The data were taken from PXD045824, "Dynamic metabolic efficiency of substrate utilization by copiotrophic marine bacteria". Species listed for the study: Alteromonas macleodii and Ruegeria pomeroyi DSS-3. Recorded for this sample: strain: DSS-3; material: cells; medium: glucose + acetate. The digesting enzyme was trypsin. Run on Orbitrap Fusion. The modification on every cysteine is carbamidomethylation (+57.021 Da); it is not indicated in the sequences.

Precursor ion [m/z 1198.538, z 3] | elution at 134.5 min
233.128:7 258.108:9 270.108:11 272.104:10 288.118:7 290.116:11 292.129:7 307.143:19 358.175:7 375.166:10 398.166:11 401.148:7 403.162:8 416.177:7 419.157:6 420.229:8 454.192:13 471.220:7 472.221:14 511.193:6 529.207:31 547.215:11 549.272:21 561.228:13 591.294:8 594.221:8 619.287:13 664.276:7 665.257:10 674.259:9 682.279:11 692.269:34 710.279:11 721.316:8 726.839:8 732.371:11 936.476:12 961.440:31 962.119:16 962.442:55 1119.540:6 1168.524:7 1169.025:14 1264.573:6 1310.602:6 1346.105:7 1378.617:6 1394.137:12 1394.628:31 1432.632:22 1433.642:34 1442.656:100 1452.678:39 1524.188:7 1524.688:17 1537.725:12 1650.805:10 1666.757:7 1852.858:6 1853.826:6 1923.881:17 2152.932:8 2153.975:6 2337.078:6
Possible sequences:
#1 MGTEGAYPPYNFINDAGEVDGFERELGDELCK - 90%
Mods: only the fixed ones
Elemental formula: C156H229N39O55S2
Intensity explained: 69%
Cleavages seen: 15 of 31
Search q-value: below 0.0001
Species: Ruegeria pomeroyi
Order not fixed by the main ion series: M1-T3, G5-A6, P9-I13, N14-D15, G17-E18, V19-D20, G21-E23, R24-L26, G27-D28, C31-K32
Peak labels:
int EGA	258.108
int GTE-H2O	270.108
b3-H2O	272.104
int GTE	288.118
b3	290.116
int GAY	292.129
y2	307.143
int YPP	358.175
int PYN	375.166
b4-H2O	401.148
int ELC	403.162
b4	419.157
y3	420.229
int PPYN	472.221
b6-H2O	529.207
b6	547.215
y4	549.272
int PPYNF	619.287
b7-H2O	692.269
b7	710.279
y6	721.316
y12++	726.839
int PPYNFI	732.371
y17++	962.442
y9	1119.540
y11-NH3	1378.617
y24++	1394.137
y24++ 13C	1394.628
y25-H2O++	1433.642
y25++	1442.656
y12	1452.678
y26++	1524.188
y26++ 13C	1524.688
y14	1666.757
y16	1852.858
y17	1923.881
y19	2152.932